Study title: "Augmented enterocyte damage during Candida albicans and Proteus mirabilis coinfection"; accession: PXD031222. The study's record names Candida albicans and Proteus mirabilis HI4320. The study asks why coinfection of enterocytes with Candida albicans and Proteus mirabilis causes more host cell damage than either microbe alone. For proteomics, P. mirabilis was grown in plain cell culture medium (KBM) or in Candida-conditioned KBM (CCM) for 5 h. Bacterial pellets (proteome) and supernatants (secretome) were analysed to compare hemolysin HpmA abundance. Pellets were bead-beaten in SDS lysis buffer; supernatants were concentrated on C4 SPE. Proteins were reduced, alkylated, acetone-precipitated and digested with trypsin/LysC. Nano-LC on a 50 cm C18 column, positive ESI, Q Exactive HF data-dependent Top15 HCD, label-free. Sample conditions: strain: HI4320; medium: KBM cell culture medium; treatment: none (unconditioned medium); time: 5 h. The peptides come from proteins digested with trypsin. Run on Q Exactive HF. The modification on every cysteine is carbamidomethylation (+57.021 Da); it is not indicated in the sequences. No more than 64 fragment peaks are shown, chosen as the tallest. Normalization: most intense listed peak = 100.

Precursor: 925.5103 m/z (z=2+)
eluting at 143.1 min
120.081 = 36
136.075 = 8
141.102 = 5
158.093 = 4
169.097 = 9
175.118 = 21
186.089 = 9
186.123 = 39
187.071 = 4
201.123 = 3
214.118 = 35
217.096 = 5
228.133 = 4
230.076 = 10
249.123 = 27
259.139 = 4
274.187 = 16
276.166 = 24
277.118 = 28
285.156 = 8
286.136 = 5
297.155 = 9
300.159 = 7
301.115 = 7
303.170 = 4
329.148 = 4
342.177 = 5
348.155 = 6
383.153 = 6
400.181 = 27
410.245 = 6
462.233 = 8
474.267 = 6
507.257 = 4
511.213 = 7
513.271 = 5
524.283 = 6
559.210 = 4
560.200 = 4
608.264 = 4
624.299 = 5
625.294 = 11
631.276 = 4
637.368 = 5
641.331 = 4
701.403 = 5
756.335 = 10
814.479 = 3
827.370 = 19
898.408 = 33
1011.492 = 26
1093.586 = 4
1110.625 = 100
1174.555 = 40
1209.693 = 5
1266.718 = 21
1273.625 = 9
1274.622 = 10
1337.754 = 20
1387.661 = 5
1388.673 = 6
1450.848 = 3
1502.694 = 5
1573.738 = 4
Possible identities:
- NVADIAGVPAQINIAEVR, 0.99
Elemental formula: C80H136N24O26
Precursor mass error: +0.2 ppm
Bond coverage: 12 of 17
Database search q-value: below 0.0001
Protein match: Small ribosomal subunit protein uS3 (rpsC, B4F1J0)
Residues: 90-107
Taxon: Proteus mirabilis
Precursor neutral mass: 1849.006 Da
Residues the ladder does not order: N1-V2, P9-Q11, N13-I14, A15-E16
Interpreted peaks:
120.081 = 36 <none>
136.075 = 8 <none>
141.102 = 5 <PA-28 internal>
158.093 = 4 <y1-17>
169.097 = 9 <PA internal>
175.118 = 21 <y1>
186.089 = 9 <none>
186.123 = 39 <a2>
187.071 = 4 <AD internal>
201.123 = 3 <none>
214.118 = 35 <b2>
217.096 = 5 <none>
228.133 = 4 <IN internal>
230.076 = 10 <none>
249.123 = 27 <none>
259.139 = 4 <none>
274.187 = 16 <y2>
276.166 = 24 <none>
277.118 = 28 <none>
285.156 = 8 <b3>
286.136 = 5 <none>
297.155 = 9 <PAQ internal>
300.159 = 7 <none>
301.115 = 7 <none>
303.170 = 4 <none>
329.148 = 4 <none>
342.177 = 5 <none>
348.155 = 6 <none>
383.153 = 6 <b4-17>
400.181 = 27 <b4>
410.245 = 6 <none>
462.233 = 8 <none>
474.267 = 6 <y4>
507.257 = 4 <none>
511.213 = 7 <none>
513.271 = 5 <b5>
524.283 = 6 <PAQIN internal>
559.210 = 4 <none>
560.200 = 4 <none>
608.264 = 4 <none>
624.299 = 5 <b7-17>
625.294 = 11 <none>
631.276 = 4 <none>
637.368 = 5 <PAQINI internal>
641.331 = 4 <b7>
701.403 = 5 <y6>
756.335 = 10 <none>
814.479 = 3 <y7>
827.370 = 19 <none>
898.408 = 33 <none>
1011.492 = 26 <none>
1093.586 = 4 <y10-17>
1110.625 = 100 <y10>
1174.555 = 40 <none>
1209.693 = 5 <y11>
1266.718 = 21 <y12>
1273.625 = 9 <none>
1274.622 = 10 <none>
1337.754 = 20 <y13>
1387.661 = 5 <none>
1388.673 = 6 <none>
1450.848 = 3 <y14>
1502.694 = 5 <none>
1573.738 = 4 <none>
Probably co-isolated: FEANNVYLAAMYGETR [z=2] - y2 276.166, b2 277.118, b3 348.155, y4 462.233, y5 625.294, y6 756.335, y7 827.370, y8 898.408, y9 1011.492, y10 1174.555, y11 1273.625, y12 1387.661